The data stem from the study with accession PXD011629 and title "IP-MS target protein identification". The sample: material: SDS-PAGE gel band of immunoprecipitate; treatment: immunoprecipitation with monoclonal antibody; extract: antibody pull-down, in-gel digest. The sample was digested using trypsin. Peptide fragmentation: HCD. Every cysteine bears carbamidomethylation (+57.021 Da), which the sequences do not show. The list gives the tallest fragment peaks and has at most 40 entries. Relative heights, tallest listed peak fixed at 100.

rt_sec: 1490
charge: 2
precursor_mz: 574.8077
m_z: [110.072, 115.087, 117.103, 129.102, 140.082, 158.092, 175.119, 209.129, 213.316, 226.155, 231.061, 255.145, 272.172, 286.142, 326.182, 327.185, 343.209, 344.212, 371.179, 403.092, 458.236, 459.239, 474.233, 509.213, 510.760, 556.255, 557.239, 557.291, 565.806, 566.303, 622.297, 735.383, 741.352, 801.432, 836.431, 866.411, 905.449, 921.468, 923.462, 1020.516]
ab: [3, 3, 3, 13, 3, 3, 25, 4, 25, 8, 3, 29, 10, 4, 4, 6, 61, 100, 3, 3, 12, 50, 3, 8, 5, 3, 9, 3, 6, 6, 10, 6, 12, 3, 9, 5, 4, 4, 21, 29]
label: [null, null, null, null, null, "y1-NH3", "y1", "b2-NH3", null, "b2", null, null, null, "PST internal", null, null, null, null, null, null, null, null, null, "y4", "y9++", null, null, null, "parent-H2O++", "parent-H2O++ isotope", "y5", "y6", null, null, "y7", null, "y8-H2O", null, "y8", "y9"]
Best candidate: KPSTLLSCSR (prob. 0.99)
PTMs: only the fixed ones
Chemical formula: C47H85N15O16S
Mass error: -1.0 ppm
Matched intensity: 29%
Cleavages seen: 7 of 9
Protein match: Bridge-like lipid transfer protein family member 3A (BLTP3A, Q6BDS2)
Residues: 487-496
Precursor neutral mass: 1147.601 Da